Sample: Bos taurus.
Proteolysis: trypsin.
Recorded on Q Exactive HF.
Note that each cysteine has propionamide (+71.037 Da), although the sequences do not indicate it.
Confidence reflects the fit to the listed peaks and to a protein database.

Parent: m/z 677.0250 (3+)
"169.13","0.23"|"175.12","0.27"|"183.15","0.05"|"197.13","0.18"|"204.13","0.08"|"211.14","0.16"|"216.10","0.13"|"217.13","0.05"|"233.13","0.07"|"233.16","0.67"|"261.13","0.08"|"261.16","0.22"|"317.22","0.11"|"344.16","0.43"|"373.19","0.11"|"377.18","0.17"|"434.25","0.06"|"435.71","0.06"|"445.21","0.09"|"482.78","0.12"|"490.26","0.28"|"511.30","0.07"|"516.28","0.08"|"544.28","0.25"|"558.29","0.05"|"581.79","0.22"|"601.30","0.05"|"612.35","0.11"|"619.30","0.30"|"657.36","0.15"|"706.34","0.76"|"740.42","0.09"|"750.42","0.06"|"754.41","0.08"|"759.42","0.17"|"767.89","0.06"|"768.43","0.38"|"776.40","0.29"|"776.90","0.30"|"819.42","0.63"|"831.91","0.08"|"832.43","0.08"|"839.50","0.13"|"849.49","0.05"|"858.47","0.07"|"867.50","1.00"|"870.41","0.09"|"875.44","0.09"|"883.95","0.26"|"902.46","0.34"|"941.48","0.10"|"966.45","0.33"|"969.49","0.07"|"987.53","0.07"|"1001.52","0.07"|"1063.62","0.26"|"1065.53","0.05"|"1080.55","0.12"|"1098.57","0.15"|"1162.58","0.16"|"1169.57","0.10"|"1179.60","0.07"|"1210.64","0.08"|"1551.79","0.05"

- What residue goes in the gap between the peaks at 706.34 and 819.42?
  With a residue mass of 113.08, leucine or isoleucine (L/I) matches the gap of 113.08.

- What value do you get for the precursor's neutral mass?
  The value is 2028.053 Da, the product of (m/z − 1.00728) and 3.

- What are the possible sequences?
  - LPLPPSYVPVM[+15.9949]LSELSDR	99%

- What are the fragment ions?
  175.12 is y_1, 377.18 is y_3, 490.26 is y_4, 619.30 is y_5, 706.34 is y_6, 819.42 is y_7, 966.45 is y_8, 1065.53 is y_9, 1162.58 is y_10, 581.79 is y_10^2, 211.14 is b_2, 768.43 is b_7, 867.50 is b_8, 1063.62 is b_10, 1210.64 is b_11, 601.30 is y_5-H2O, 902.46 is y_8-CH4SO, 1001.52 is y_9-CH4SO, 750.42 is b_7-H2O, 849.49 is b_8-H2O, 183.15 is a_2, 839.50 is a_8, 169.13 is internal VP-CO, 197.13 is internal VP, 233.13 is internal M[+15.9949]L-CO, 261.13 is internal M[+15.9949]L, 344.16 is internal PVM[+15.9949], 445.21 is internal PPSY, 544.28 is internal PPSYV

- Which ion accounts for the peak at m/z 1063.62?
  m/z 1063.62 is identified as b_10, representing the first 10 residues (LPLPPSYVPV), charge 1+.